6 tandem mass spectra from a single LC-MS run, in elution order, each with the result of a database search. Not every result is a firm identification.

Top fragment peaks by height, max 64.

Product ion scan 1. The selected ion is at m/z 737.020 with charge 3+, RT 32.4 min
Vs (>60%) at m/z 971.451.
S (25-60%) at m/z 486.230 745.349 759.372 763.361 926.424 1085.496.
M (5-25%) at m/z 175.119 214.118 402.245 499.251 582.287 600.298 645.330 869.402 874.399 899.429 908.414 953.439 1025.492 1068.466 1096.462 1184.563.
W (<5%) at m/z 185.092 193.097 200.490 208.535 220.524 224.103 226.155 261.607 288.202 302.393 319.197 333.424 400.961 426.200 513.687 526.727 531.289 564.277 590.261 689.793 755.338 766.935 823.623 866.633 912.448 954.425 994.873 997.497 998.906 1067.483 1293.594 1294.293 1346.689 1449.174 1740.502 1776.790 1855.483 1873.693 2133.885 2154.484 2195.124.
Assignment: [Carbamidomethyl]-VPSGTTYYVVNPDNNENLR [fair]
Fragment ions:
mz,ion
971.451,y8
926.424,b8
763.361,b7
1085.496,y9
759.372,y6
486.230,y8²⁺
745.349,b7-H2O
1025.492,b9
874.399,y7
582.287,b6-H2O
175.119,y1
1184.563,y10
953.439,y8-H2O
600.298,b6
645.330,y5
402.245,y3
499.251,b5
214.118,int(VN)
1068.466,y9-NH3
908.414,b8-H2O
288.202,y2
531.289,y4
1067.483,y9-H2O
997.497,a9
954.425,y8-NH3
185.092,int(PS)
426.200,int(YYV)
226.155,a2

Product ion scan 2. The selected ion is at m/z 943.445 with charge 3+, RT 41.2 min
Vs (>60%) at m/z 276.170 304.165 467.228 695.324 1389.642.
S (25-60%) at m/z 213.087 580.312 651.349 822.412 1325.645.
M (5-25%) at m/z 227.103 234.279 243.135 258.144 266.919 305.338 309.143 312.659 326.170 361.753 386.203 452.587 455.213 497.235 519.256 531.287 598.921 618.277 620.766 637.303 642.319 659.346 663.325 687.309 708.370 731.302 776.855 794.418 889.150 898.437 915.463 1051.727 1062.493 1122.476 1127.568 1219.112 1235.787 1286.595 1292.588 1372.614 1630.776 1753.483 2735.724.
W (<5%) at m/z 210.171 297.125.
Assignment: [Carbamidomethyl]-VFYLAGNPDIEYPETM[Oxidation]QQQQQQK [fair]
Fragment ions:
mz,ion
467.228,b3
304.165,b2
276.170,a2
1389.642,y11
695.324,y11²⁺
580.312,b4
1325.645,y11-CH4SO
822.412,b7
651.349,b5
213.087,int(PD)
455.213,int(PDIE)
659.346,y5
326.170,int(PDI)
258.144,y2-NH3
915.463,y7
708.370,b6
1372.614,y11-NH3
1062.493,y8
776.855,y12²⁺
731.302,int(PETM[Oxidation]QQ)
898.437,y7-NH3
794.418,a7
618.277,int(PDIEY)
1292.588,y10
227.103,int(PE)
663.325,y11-CH4SO²⁺
243.135,int(IE)
642.319,y5-NH3
531.287,y4
386.203,y3-NH3

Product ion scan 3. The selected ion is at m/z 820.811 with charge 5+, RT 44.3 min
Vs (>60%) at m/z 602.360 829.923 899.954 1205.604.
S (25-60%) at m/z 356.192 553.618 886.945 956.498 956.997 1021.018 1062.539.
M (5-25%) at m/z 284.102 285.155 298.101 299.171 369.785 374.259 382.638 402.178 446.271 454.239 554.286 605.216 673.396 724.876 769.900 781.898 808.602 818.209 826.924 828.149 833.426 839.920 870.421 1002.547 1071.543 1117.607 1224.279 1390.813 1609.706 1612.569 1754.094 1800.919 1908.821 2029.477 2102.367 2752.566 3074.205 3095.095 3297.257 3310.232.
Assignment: [Carbamidomethyl]-LNALKPDNRIESEGGFIETWNPNNKPFQC[Carbamidomethyl]AGVALSR [speculative]
Fragment ions:
mz,ion
829.923,y15²⁺
1205.604,y11
899.954,b16²⁺
602.360,y6
1021.018,b18²⁺
956.997,b17²⁺ 13C
356.192,b3
1062.539,b19-H2O²⁺
956.498,b17²⁺
886.945,y16²⁺
553.618,y15³⁺
285.155,b2
446.271,y4
673.396,y7
1071.543,b19²⁺
833.426,y8
454.239,int(PNNK)
299.171,int(NAL)
402.178,int(TWN)

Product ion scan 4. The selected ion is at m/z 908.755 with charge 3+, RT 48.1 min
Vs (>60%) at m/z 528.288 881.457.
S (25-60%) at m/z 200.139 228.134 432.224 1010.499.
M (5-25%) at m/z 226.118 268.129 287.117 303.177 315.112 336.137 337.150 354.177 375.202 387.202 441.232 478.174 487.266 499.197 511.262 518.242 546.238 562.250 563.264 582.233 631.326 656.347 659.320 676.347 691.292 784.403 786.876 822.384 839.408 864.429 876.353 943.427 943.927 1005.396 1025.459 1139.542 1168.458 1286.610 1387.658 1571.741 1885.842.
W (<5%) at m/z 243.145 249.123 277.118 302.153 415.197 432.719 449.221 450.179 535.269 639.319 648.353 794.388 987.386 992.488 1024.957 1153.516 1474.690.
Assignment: [Carbamidomethyl]-GIFGMIYPGC[Carbamidomethyl]PSTFEEPQQPQQR [fair]
Fragment ions:
mz,ion
881.457,y7
528.288,y4
200.139,a2
432.224,b4
228.134,b2
1010.499,y8
563.264,b5
315.112,int(PGC[Carbamidomethyl])
441.232,y7²⁺
1139.542,y9
1571.741,y13
656.347,y5
943.927,y16²⁺ 13C
226.118,int(PQ)
676.347,b6
354.177,int(PQQ)
1286.610,y10
943.427,y16²⁺
336.137,int(FGM)
375.202,b3
691.292,int(PSTFEE)
1387.658,y11
784.403,y6
562.250,int(PSTFE)
864.429,y7-NH3
1885.842,y16
303.177,y2
839.408,b7
478.174,int(YPGC[Carbamidomethyl])
511.262,y4-NH3
499.197,int(PGC[Carbamidomethyl]PS)
277.118,int(FE)
249.123,int(TF)
432.719,y7-NH3²⁺
535.269,a5
992.488,y8-H2O
639.319,y5-NH3
302.153,int(GMI)
1474.690,y12
1153.516,b10
1024.957,y17²⁺
648.353,a6
449.221,int(IFGM)

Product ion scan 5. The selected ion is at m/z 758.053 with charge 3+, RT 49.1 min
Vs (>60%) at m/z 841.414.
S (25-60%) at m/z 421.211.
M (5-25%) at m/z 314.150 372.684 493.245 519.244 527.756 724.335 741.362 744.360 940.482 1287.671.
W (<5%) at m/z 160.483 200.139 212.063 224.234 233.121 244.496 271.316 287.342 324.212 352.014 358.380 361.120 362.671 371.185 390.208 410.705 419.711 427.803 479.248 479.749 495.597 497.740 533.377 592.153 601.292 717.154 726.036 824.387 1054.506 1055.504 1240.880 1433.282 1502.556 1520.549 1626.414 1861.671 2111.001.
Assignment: [Carbamyl]-QVKNNNPFSFLVPPQESQR [tentative]
Fragment ions:
mz,ion
841.414,y7
421.211,y7²⁺
741.362,b6
940.482,y8
527.756,b9-H2O²⁺
724.335,b6-NH3
493.245,b8²⁺
1287.671,y11
744.360,y6
372.684,y6²⁺
1055.504,b9-H2O 13C
824.387,y7-NH3
1054.506,b9-H2O
601.292,b10-H2O²⁺
390.208,y3
419.711,b7²⁺
362.671,b6-NH3²⁺
410.705,b7-H2O²⁺
371.185,b6²⁺

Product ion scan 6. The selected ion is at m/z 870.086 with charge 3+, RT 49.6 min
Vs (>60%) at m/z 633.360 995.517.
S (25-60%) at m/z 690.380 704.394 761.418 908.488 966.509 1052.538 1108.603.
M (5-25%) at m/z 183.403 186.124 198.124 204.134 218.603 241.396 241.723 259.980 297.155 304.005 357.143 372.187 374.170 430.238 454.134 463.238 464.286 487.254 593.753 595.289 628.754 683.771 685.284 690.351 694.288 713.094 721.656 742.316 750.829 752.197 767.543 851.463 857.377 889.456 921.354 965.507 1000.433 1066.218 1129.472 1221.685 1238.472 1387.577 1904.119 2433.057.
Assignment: GKQQEEE[Carbamidomethyl]NEGSNILSGFAPEFLK [speculative]; GKQQEE[Carbamidomethyl]ENEGSNILSGFAPEFLK [speculative]; GKQQE[Carbamidomethyl]EENEGSNILSGFAPEFLK [speculative]
Same sequence; the site is what is uncertain.
Fragment ions (first sequence):
mz,ion
995.517,y9
633.360,y5
908.488,y8
1108.603,y10
704.394,y6
685.284,b12-H2O²⁺
1387.577,b12
1129.472,b9
694.288,b12²⁺
851.463,y7
372.187,int(GSNI)
750.829,b13²⁺
487.254,int(PEFL)
1221.685,y11
593.753,b10²⁺
1000.433,b8
204.134,y3²⁺
742.316,b13-NH3²⁺
186.124,b2
374.170,int(PEF)
297.155,b3-NH3
628.754,b11-NH3²⁺

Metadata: The sample was prepared from Glycine max. Recorded for this sample: material: seed (soy ingredient); extract: Tris-HCl urea DTT PVPP buffer, tryptic digest. Protein digestion was performed with trypsin. Instrument: Q Exactive, HCD.